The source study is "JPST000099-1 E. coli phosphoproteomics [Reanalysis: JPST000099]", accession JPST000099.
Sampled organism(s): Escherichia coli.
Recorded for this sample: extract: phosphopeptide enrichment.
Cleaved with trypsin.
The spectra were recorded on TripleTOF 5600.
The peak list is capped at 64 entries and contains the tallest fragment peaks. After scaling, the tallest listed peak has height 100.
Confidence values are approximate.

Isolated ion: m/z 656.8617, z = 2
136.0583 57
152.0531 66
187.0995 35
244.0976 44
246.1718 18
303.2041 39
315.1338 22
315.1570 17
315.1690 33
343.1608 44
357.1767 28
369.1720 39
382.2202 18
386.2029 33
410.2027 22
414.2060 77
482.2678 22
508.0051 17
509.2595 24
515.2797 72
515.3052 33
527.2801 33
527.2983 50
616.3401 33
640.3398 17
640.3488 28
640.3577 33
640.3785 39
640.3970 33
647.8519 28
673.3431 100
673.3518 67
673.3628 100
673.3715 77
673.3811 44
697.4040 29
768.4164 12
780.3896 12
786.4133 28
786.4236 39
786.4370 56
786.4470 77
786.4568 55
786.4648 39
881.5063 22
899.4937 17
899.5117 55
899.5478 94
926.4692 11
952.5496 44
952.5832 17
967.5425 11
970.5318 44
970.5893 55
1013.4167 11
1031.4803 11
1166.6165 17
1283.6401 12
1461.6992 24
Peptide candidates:
1) GADVALIGTPDGVK, 0.99
Mods: none
Chemical formula: C57H97N15O20
Precursor error: +4.1 ppm
Bonds covered: 9 of 13
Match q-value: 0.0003
Taxon: Escherichia coli
Neutral mass: 1311.709 Da
Order not shown by the fragments: G1-D3, P10-D11, G12-V13
Fragment assignments: 244.0976 b3, 303.2041 y3, 315.1690 a4, 343.1608 b4, 357.1767 int. ADVA, 386.2029 a5, 414.2060 b5, 515.2797 y5, 527.2801 b6, 616.3401 y6, 640.3577 b7, 647.8519 prec-H2O(2+), 673.3518 y7, 768.4164 y8-H2O, 786.4370 y8, 881.5063 y9-H2O, 899.5117 y9, 952.5496 y10-H2O, 1166.6165 b13